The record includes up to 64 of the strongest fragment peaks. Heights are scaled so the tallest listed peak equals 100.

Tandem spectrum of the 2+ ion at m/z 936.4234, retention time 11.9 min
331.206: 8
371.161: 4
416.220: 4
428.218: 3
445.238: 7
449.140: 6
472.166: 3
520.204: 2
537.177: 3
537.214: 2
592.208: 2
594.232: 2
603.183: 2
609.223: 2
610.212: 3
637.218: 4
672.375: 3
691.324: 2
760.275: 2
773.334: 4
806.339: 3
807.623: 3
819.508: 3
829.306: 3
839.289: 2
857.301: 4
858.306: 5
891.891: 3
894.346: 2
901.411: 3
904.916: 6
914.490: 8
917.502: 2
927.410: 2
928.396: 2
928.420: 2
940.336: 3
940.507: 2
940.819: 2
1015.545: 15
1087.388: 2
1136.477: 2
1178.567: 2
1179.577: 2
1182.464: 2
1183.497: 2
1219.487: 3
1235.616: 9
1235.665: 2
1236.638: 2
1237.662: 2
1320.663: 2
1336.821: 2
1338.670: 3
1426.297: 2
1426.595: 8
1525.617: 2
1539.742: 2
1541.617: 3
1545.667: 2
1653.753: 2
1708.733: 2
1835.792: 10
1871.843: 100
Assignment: AM[Oxidation]DDSTGYTELQVNPSK (secure, 99%)
Modified residues: oxidation on M2; Error: +3.6 ppm; Intensity explained: 61%; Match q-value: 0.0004; Observed mass: 1870.832 Da; Residues the ladder does not order: A1-M2, S5-T6, G7-Y8, Q12-V13, P15-K17
Ions assigned:
331.206: 8 <n/a>
371.161: 4 <n/a>
416.220: 4 <n/a>
428.218: 3 <y4-NH3+>
445.238: 7 <y4+>
449.140: 6 <b4+>
472.166: 3 <b5-CH4SO+>
520.204: 2 <n/a>
537.177: 3 <n/a>
537.214: 2 <n/a>
592.208: 2 <n/a>
594.232: 2 <n/a>
603.183: 2 <n/a>
609.223: 2 <n/a>
610.212: 3 <n/a>
637.218: 4 <b6+>
672.375: 3 <y6+>
691.324: 2 <n/a>
760.275: 2 <n/a>
773.334: 4 <n/a>
806.339: 3 <n/a>
807.623: 3 <n/a>
819.508: 3 <n/a>
829.306: 3 <a8+>
839.289: 2 <b8-H2O+>
857.301: 4 <b8+>
858.306: 5 <n/a>
891.891: 3 <y16-H2O++>
894.346: 2 <b9-CH4SO+>
901.411: 3 <n/a>
904.916: 6 <n/a>
914.490: 8 <y8+>
917.502: 2 <n/a>
927.410: 2 <precursor-H2O++>
928.396: 2 <n/a>
928.420: 2 <n/a>
940.336: 3 <b9-H2O+>
940.507: 2 <n/a>
940.819: 2 <n/a>
1015.545: 15 <y9+>
1087.388: 2 <b10+>
1136.477: 2 <b11-CH4SO+>
1178.567: 2 <n/a>
1179.577: 2 <n/a>
1182.464: 2 <b11-H2O+>
1183.497: 2 <n/a>
1219.487: 3 <n/a>
1235.616: 9 <y11+>
1235.665: 2 <n/a>
1236.638: 2 <n/a>
1237.662: 2 <n/a>
1320.663: 2 <n/a>
1336.821: 2 <n/a>
1338.670: 3 <n/a>
1426.297: 2 <n/a>
1426.595: 8 <n/a>
1525.617: 2 <n/a>
1539.742: 2 <n/a>
1541.617: 3 <b14+>
1545.667: 2 <n/a>
1653.753: 2 <y15+>
1708.733: 2 <b16-NH3+>
1835.792: 10 <n/a>
1871.843: 100 <precursor+>

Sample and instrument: Sample details: organism: Vibrio parahaemolyticus; strain: RIMD2210633. Digest: trypsin.